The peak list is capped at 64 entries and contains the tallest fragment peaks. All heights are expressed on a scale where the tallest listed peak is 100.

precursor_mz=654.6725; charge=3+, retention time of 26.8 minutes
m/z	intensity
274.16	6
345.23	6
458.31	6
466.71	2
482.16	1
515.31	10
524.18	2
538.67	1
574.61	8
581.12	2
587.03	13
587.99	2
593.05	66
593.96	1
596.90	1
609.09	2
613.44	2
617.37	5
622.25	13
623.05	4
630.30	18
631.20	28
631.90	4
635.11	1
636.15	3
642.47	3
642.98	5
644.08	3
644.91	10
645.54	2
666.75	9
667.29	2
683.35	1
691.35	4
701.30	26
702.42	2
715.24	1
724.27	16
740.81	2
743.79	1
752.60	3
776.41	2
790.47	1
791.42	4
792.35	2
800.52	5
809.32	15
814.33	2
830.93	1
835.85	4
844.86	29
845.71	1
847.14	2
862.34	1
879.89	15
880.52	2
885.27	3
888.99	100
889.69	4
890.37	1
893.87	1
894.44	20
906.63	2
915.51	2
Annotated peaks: 274.16 [y2]; 345.23 [y3]; 515.31 [y5]; 630.30 [y6]; 701.30 [y7]; 691.35 [y13²⁺]; 888.99 [y17²⁺]; 593.05 [y17³⁺]; 524.18 [b10²⁺]; 631.20 [b12²⁺]; 666.75 [b13²⁺]; 724.27 [b14²⁺]; 809.32 [b16²⁺]; 844.86 [b17²⁺]; 894.44 [b18²⁺]; 879.89 [y17-H2O²⁺]; 622.25 [b12-H2O²⁺]; 835.85 [b17-H2O²⁺]; 702.42 [y7 iso1]
First choice: GQPQAVDHVDTIADGIAVR
Reliability: 99%
Modified residues: none
Error: -0.5 ppm
Backbone bonds with an ion: 9 of 18
Observed mass: 1960.996 Da
Order taken from the database: G1-Q2, P3-V6, D7-D10, T11-I12, G15-I16

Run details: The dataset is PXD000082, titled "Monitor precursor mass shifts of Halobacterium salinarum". Species in the dataset: Halobacterium salinarum and Homo sapiens. The study monitors systematic precursor mass shifts in high-resolution LC-MS/MS proteomics data, using tryptic digests of Halobacterium salinarum NRC-1 lysates, including a gas vesicle-depleted lysate, and human lung adenocarcinoma cell line lysates. This run is a gas vesicle-depleted lysate of H. salinarum NRC-1. The sample: strain: NRC-1; material: gas vesicle-depleted cell lysate; medium: complex Halobacterium medium with trace metals (CM+). The digest was prepared with trypsin. The measurements used LTQ Orbitrap as the mass spectrometer and CID for fragmentation. Fragment m/z values are accurate only to about 0.5.